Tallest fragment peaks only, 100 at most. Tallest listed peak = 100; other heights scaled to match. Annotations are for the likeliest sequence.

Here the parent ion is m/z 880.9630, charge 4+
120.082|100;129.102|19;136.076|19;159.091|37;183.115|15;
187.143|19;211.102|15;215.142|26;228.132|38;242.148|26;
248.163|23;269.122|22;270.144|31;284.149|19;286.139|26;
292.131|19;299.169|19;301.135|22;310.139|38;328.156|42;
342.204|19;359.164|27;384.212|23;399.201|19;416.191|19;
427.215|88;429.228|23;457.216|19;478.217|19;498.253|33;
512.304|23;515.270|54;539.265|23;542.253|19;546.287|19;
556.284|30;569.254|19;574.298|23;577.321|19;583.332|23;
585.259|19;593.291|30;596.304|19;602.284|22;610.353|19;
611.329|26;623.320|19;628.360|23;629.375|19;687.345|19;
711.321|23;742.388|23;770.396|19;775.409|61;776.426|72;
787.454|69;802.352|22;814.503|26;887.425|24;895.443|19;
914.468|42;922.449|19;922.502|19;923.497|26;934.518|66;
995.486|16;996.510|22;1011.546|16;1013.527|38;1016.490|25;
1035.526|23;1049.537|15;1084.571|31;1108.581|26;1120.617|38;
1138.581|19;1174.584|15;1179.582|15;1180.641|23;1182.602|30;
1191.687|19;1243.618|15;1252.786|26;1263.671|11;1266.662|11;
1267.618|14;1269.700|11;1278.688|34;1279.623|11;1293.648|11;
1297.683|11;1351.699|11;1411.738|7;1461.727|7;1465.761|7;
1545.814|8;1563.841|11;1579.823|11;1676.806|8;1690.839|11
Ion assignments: 120.082 = F immonium; 787.454 = y7; 934.518 = y8; 914.468 = b9; 1120.617 = y10; 1013.527 = b10; 159.091 = W immonium; 1278.688 = y12; 498.253 = b5-NH3; 270.144 = b3-H2O; 1084.571 = b11; 286.139 = internal DVA; 611.329 = b6-NH3; 248.163 = y2; 628.360 = b6; 996.510 = b10-NH3; 129.102 = y1-H2O; 399.201 = internal NING; 610.353 = b6-H2O; 342.204 = internal EVI; 292.131 = internal SGF; 1297.683 = b13
First choice: VSTLNINGDVAVNLSGFLQNWSASVFPTEVITK [90%]
Theoretical neutral mass: 3519.8249 Da; Precursor error: -0.6 ppm; Explained intensity: 30%; Protein match: Uncharacterized protein lgals4 isoform X3 (lgals4, A0A9R0BDJ3); Protein's organism: Cyprinus carpio

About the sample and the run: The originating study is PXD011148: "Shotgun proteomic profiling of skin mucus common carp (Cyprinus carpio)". Species: Cyprinus carpio. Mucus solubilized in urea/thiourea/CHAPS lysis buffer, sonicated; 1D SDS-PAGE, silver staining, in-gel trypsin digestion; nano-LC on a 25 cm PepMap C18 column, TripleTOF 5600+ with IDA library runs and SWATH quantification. Digestion was done with trypsin. The mass spectrometer used for acquisition was TripleTOF 5600.